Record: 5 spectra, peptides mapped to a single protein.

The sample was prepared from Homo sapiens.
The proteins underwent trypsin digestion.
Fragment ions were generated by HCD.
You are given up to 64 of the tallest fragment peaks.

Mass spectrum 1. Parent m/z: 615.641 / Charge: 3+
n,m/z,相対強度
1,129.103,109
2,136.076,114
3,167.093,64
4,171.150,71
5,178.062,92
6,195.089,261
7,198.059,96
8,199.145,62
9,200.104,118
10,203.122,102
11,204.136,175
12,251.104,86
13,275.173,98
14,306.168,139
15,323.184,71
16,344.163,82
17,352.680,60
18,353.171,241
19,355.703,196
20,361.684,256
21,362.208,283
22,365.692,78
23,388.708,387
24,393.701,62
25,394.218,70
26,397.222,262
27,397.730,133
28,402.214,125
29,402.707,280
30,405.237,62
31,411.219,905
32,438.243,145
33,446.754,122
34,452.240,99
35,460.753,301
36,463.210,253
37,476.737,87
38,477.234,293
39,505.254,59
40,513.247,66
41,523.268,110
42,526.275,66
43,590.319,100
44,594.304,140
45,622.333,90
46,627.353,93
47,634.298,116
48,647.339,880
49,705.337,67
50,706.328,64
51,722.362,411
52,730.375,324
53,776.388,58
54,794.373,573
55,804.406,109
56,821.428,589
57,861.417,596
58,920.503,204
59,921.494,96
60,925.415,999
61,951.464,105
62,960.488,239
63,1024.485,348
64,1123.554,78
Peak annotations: y2 +GK = 204.136, y3 +A = 275.173, y4 +S = 362.208, y5 +D = 477.234, y6 +L = 590.319, y7 +G = 647.339, y8 +M[Oxidation] = 794.373, y9 +M = 925.415, y9^2 = 463.210, y10 +V = 1024.485, y11 +V = 1123.554, b2 +GH = 195.089, b3 +K = 323.184, b4 +A = 394.218, b5 +E = 523.268, b6 +A = 594.304, b7 +Q = 722.362, b7^2 = 361.684, b8 +V = 821.428, b8^2 = 411.219, b9 +V = 920.503, b9^2 = 460.753, b10^2 +M = 526.275, y1-H2O = 129.103, y8-CH4SO = 730.375, y9-CH4SO = 861.417, y10-CH4SO = 960.488, b5-H2O = 505.254, b7-NH3 = 705.337, b7-H2O^2 = 352.680, b7-NH3^2 = 353.171, b8-NH3 = 804.406, b8-H2O^2 = 402.214, b8-NH3^2 = 402.707, b9-NH3^2 = 452.240, a2 = 167.093, internal VV-CO = 171.150, internal VV = 199.145, internal AQ = 200.104
Ranked matches:
- GHKAEAQVVMM[Oxidation]GLDSAGK (99%)

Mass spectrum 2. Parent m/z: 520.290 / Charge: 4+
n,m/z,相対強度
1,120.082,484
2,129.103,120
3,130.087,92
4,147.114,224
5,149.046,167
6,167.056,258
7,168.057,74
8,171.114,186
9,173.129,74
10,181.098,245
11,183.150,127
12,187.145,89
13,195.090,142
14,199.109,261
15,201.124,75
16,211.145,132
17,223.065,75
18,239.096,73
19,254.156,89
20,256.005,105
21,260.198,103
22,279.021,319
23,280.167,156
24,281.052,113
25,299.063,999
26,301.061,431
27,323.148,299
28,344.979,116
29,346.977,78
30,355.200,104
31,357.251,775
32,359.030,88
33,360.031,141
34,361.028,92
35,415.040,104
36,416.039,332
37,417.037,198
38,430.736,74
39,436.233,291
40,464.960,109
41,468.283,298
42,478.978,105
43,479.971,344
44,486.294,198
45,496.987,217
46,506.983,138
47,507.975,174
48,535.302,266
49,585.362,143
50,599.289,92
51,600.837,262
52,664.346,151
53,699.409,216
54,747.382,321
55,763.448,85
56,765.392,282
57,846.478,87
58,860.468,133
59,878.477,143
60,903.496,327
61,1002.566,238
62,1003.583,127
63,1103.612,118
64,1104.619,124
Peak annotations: y1 +K = 147.114, y2 +L = 260.198, y3 +P = 357.251, y4 +E = 486.294, y5 +V = 585.362, y6 +N = 699.409, y7 +F = 846.478, y8 +G = 903.496, y9 +V = 1002.566, y10 +T = 1103.612, y11^2 +P = 600.837, b2 +GH = 195.090, b3 +Q = 323.148, b4 +L = 436.233, b5 +V = 535.302, b6 +E = 664.346, b7 +T = 765.392, b8 +L = 878.477, y1-H2O = 129.103, y1-NH3 = 130.087, y4-H2O = 468.283, b8-H2O = 860.468, b8-H2O^2 = 430.736, internal PT-CO = 171.114, internal TV-CO = 173.129, internal PT-H2O = 181.098, internal LP-CO = 183.150, internal PT = 199.109, internal TV = 201.124, internal LP = 211.145, internal PTVG = 355.200, F immonium = 120.082, y10 13C = 1104.619
Ranked matches:
- GHQLVETLPTVGFNVEPLK (99%)

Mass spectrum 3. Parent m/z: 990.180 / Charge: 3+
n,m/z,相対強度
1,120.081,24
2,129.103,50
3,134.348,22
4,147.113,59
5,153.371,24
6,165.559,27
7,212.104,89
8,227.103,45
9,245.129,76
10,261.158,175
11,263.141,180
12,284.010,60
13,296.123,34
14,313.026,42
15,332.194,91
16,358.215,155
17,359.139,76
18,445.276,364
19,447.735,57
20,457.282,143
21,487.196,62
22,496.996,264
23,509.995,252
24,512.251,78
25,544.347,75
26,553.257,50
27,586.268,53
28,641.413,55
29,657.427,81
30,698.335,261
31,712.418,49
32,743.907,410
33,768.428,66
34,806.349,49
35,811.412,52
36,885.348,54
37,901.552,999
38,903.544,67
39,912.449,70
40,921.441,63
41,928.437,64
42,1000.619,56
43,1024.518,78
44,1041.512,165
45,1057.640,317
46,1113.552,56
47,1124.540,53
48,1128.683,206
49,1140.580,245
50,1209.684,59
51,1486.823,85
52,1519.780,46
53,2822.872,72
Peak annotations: y1 +K = 147.113, y2 +N = 261.158, y3 +A = 332.194, y4 +L = 445.276, y5 +V = 544.347, y6 +L = 657.427, y8 +PF = 901.552, y9 +V = 1000.619, y10 +G = 1057.640, y11 +A = 1128.683, y14 +PNM[Oxidation] = 1486.823, y14^2 = 743.907, b7 = 698.335, b8 +L = 811.412, b10 +TE = 1041.512, b11 +V = 1140.580, y1-H2O = 129.103, internal PN = 212.104, internal PE = 227.103, internal PF = 245.129, internal PFL = 358.215, internal PNM[Oxidation] = 359.139, internal VPFL = 457.282, internal PNM[Oxidation]AG = 487.196, internal PNM[Oxidation]AGV = 586.268, F immonium = 120.081
Ranked matches:
- LPESAAELTEVLNDPNM[Oxidation]AGVPFLVLANK (90%)

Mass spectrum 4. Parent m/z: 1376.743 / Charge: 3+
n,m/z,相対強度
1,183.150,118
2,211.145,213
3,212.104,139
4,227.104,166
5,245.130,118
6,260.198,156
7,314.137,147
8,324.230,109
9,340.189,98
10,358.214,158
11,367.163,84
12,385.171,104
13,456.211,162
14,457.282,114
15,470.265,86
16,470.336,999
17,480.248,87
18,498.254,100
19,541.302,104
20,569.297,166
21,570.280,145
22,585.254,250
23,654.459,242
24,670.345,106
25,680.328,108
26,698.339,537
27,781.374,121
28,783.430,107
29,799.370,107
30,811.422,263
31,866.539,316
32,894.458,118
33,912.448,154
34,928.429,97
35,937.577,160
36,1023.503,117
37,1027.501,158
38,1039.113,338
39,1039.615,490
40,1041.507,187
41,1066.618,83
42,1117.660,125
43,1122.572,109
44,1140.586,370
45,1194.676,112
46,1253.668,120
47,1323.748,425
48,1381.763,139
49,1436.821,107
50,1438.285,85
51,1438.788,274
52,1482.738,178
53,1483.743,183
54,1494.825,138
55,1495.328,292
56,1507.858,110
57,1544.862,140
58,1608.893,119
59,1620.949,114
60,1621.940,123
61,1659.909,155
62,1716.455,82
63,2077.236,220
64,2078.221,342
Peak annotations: y2 +LK = 260.198, y4 +PL = 470.336, y6 +AL = 654.459, y8 +PD = 866.539, y9 +A = 937.577, y10 +E = 1066.618, y11 +Q = 1194.676, y13 +NK = 1436.821, y14 +A = 1507.858, y15 +L = 1620.949, y19 = 2077.236, y19^2 = 1039.113, y25^2 = 1323.748, y27^2 +ND = 1438.285, y28^2 +L = 1494.825, y30^2 +EV = 1608.893, b2 +LP = 211.145, b3 +E = 340.189, b5 +SA = 498.254, b6 +A = 569.297, b7 +E = 698.339, b8 +L = 811.422, b10 +TE = 1041.507, b11 +V = 1140.586, b12 +L = 1253.668, b14 +ND = 1482.738, b5-H2O = 480.248, b7-H2O = 680.328, b9-H2O = 894.458, b10-H2O = 1023.503, b11-H2O = 1122.572, a2 = 183.150, a5 = 470.265, a6 = 541.302, a7 = 670.345, a8 = 783.430, internal PN = 212.104, internal PE = 227.104, internal PF = 245.130, internal PES = 314.137, internal LPL = 324.230, internal PFL = 358.214, internal PESA = 385.171, internal PESAA = 456.211, internal VPFL = 457.282, internal PESAAE = 585.254, y19^2 13C = 1039.615, y27^2 13C = 1438.788, b14 13C = 1483.743, y28^2 13C = 1495.328, y15 13C = 1621.940
Ranked matches:
- LPESAAELTEVLNDPNMAGVPFLVLANKQEAPDALPLLK (98%)

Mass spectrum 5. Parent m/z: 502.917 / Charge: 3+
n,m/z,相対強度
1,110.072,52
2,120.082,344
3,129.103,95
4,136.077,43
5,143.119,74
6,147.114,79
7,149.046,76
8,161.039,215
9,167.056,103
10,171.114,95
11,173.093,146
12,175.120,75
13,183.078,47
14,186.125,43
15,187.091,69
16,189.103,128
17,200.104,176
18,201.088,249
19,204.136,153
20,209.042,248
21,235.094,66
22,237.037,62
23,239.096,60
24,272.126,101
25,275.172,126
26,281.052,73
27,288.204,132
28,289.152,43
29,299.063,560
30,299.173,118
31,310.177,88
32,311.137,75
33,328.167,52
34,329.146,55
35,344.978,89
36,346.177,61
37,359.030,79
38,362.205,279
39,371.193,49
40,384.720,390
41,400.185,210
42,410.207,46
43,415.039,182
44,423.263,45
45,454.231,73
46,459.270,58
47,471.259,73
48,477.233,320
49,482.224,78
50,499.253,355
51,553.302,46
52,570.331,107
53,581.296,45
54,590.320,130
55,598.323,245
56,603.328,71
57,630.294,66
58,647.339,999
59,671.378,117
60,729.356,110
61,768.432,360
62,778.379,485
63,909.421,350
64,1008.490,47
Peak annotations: y1 +K = 147.114, y2 +G = 204.136, y3 +A = 275.172, y4 +S = 362.205, y5 +D = 477.233, y6 +L = 590.320, y7 +G = 647.339, y8 +M = 778.379, y9 +M = 909.421, y10 +V = 1008.490, b2 +AE = 201.088, b3 +A = 272.126, b4 +Q = 400.185, b5 +V = 499.253, b6 +V = 598.323, y1-H2O = 129.103, y2-H2O = 186.125, b2-H2O = 183.078, b5-NH3 = 482.224, b6-NH3 = 581.296, a2 = 173.093, a5 = 471.259, a6 = 570.331, internal GL-CO = 143.119, internal GL = 171.114, internal AQ = 200.104, internal AQV = 299.173, internal EAQ-H2O = 311.137, internal EAQ = 329.146
Ranked matches:
- AEAQVVMMGLDSAGK (99%)

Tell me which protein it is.
ADP-ribosylation factor-like protein 11 (ARL11, Q969Q4).

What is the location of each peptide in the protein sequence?
GHKAEAQVVMMGLDSAGK (8-25), AEAQVVMMGLDSAGK (11-25), GHQLVETLPTVGFNVEPLK (34-52), LPESAAELTEVLNDPNMAGVPFLVLANK (96-123), LPESAAELTEVLNDPNMAGVPFLVLANKQEAPDALPLLK (96-134).

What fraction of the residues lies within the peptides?
39% of the protein: 76 of 196 residues.